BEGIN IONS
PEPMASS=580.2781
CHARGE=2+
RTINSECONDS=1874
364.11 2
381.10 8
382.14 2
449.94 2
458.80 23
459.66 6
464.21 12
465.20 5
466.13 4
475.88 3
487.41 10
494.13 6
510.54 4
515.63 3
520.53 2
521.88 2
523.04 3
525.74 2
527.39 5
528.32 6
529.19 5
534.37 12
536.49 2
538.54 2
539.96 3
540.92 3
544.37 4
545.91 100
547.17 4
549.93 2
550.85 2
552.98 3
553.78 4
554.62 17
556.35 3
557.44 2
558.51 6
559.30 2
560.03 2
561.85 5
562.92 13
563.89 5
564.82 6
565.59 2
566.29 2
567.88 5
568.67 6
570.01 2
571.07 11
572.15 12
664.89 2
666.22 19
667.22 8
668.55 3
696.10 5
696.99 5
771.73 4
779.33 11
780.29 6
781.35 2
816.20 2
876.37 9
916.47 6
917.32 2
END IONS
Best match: (cam)-GEHLSDAFAR
Match confidence: favoured, 80%
Other contenders: n/a
Observed mass: 1158.542 Da
Fragment ions: 458.80 y8++, 666.22 y6, 464.21 y4, 572.15 p-NH3++, 779.33 y7, 571.07 p-H2O++, 667.22 y6 iso1, 381.10 b3, 780.29 y7 iso1, 916.47 y8, 494.13 b4, 465.20 y4 iso1, 917.32 y8 iso1, 382.14 b3 iso1

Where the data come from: Sample conditions: material: liver. The digesting enzyme was trypsin. Fragmentation type: CID. Fragments were measured at unit resolution, so match them within 0.5 m/z.